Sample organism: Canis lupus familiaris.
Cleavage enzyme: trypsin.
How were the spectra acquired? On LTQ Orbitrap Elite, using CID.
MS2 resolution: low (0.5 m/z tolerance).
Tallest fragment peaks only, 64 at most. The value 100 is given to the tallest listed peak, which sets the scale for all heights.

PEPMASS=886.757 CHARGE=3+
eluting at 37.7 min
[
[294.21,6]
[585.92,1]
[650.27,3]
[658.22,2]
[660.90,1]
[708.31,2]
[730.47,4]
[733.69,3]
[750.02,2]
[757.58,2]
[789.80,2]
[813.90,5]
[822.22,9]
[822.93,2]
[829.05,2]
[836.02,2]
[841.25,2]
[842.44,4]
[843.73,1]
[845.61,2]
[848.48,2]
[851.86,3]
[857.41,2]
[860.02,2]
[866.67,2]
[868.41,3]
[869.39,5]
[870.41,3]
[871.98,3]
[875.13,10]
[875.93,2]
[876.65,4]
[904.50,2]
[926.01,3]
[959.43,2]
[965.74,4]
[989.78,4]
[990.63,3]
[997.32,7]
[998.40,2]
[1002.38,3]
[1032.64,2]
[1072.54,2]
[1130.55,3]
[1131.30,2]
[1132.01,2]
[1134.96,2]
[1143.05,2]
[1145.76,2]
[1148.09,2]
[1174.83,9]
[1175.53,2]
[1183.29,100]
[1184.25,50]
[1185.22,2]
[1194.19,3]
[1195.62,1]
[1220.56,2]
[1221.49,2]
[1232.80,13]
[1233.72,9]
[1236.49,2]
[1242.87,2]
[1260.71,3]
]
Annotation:
730.47 y7
1032.64 y9
1145.76 y10
1260.71 y11
997.32 y17^2+
1183.29 y20^2+
1232.80 y21^2+
822.22 y21^3+
294.21 b3
868.41 b8
650.27 b11^2+
757.58 b13^2+
813.90 b14^2+
1194.19 b21^2+
Best hit: GHVPC[+57.0215]DSDRFQVDLQC[+71.0371]GSSVKPR
Certainty: moderate, 75%
Next best: none of these - very low, 25%